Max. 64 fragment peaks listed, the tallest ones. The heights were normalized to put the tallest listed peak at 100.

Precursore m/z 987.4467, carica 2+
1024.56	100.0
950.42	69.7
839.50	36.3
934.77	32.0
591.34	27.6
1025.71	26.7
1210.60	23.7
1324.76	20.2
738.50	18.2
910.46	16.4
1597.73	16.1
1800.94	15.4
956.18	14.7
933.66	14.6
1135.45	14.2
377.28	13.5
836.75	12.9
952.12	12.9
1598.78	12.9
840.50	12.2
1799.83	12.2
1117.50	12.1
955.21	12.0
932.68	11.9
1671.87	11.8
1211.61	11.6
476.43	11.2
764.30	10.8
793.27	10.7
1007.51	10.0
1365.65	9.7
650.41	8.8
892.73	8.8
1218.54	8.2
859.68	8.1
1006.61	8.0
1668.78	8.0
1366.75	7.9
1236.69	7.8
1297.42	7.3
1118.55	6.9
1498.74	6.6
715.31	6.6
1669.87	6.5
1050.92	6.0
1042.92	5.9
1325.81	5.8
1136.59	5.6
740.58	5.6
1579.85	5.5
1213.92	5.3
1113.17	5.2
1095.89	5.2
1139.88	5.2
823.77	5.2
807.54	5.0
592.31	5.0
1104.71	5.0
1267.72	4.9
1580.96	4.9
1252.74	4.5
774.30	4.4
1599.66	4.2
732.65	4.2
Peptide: (+42.01)-LFSMENWGGATFDVAMR (prob. 0.85)
PTMs: acetylation on the N-terminus
Monoisotopic mass: 1972.8812 Da
Mass error: -1.2 ppm
Backbone bonds with an ion: 13 of 16
Protein: Pyruvate carboxylase, mitochondrial (PC, P11498)
Location: 601-617
Observed mass: 1972.879 Da
Stretches of unproven order: L1-F2, S3-E5
Explained peaks: {"y3": 377.28, "y4": 476.43, "y5": 591.34, "y6": 738.50, "y7": 839.50, "y8": 910.46, "y10": 1024.56, "y11": 1210.60, "y12": 1324.76, "y15": 1671.87, "y15²⁺": 836.75, "b5": 650.41, "b6": 764.30, "b7": 950.42, "b8": 1007.51, "b10": 1135.45, "b11": 1236.69, "b13": 1498.74, "b14": 1597.73, "b15": 1668.78, "b16": 1799.83, "y10-H2O": 1006.61, "b10-H2O": 1117.50, "b11-H2O": 1218.54, "b12-H2O": 1365.65, "b14-H2O": 1579.85, "y5+i": 592.31, "y7+i": 840.50, "y10+i": 1025.71, "b10+i": 1136.59, "y11+i": 1211.61, "y12+i": 1325.81, "b14-H2O+i": 1580.96, "b14+i": 1598.78, "b15+i": 1669.87}

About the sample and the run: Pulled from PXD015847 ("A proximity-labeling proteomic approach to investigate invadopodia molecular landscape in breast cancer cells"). Sample origin: Homo sapiens. Sample conditions: strain: MDA-MB-231; material: cells; extract: avidin pulldown of biotinylated proteins. Digestion protease: trypsin. Spectrometer: LTQ Orbitrap Velos. Fragment m/z values are accurate only to about 0.5.